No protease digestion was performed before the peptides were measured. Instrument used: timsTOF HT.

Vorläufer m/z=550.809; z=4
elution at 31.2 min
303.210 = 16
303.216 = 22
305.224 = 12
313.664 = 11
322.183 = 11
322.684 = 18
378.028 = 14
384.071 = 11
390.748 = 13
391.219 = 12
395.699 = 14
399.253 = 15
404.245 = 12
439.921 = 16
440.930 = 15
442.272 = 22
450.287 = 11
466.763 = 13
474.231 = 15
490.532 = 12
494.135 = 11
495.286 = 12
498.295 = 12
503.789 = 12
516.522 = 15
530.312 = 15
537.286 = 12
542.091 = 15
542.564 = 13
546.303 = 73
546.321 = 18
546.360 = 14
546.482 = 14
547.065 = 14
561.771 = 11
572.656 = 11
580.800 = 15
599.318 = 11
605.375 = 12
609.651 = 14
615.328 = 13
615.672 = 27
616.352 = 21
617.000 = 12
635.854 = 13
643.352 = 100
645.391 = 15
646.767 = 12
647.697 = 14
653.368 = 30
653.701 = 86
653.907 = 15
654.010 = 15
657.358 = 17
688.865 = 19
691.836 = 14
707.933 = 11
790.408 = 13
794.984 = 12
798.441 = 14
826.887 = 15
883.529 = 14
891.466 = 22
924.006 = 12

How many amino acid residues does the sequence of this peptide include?
It contains 19 residues.

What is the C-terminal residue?
Arginine, symbol R.

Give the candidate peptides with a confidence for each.
EILEEARKAIGVTFPQDKR [99%]

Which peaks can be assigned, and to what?
y2 = 303.216, y4 = 546.303, y5 = 643.352, y5 2+ = 322.183, y6 = 790.408, y7 = 891.466, y11 2+ = 616.352, y15 3+ = 572.656, y16 3+ = 615.672, y17 3+ = 653.368, y5-NH3 2+ = 313.664